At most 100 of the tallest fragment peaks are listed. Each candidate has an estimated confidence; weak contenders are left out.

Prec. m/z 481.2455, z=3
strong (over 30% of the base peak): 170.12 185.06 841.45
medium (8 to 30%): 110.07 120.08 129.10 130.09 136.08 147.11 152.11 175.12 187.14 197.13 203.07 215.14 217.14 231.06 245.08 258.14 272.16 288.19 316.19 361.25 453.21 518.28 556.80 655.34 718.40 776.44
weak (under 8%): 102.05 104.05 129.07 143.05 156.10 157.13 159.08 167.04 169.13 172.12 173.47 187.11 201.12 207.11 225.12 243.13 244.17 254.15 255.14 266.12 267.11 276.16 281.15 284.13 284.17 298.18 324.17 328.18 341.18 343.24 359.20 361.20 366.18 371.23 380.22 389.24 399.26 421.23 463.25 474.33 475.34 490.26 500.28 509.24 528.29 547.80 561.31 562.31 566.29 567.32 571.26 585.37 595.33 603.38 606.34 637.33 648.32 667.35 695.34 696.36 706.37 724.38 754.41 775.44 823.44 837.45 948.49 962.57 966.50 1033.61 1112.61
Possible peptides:
1) DDVGK[+86.0368]SVHELEK (0.90)
Mods: hydroxyisobutyrylation on K5 | Theoretical neutral mass: 1440.7096 Da | Backbone bonds with an ion: 10 of 11 | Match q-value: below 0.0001 | Source protein: Myosin-9 (Myh9, Q8VDD5) | Species: Mus musculus | Measured neutral mass: 1440.715 Da
Identified fragments: 147.11: y1, 276.16: y2, 389.24: y3, 518.28: y4, 655.34: y5, 328.18: y5++, 754.41: y6, 841.45: y7, 421.23: y7++, 528.29: y8++, 1112.61: y9, 556.80: y9++, 606.34: y10++, 231.06: b2, 648.32: b11++, 129.10: y1-H2O, 130.09: y1-NH3, 258.14: y2-H2O, 371.23: y3-H2O, 500.28: y4-H2O, 637.33: y5-H2O, 823.44: y7-H2O, 547.80: y9-H2O++, 203.07: a2, 324.17: internal SVH, 341.18: internal GK[+86.0368]S-H2O, 359.20: internal GK[+86.0368]S, 366.18: internal VHE, 453.21: internal SVHE, 509.24: internal HELE, 102.05: imm. E, 110.07: imm. H

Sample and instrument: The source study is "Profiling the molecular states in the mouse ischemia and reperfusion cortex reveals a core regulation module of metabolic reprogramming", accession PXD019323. Organism of origin: Mus musculus. The proteins were cleaved with trypsin. Fragmentation: HCD; instrument: Q Exactive Plus.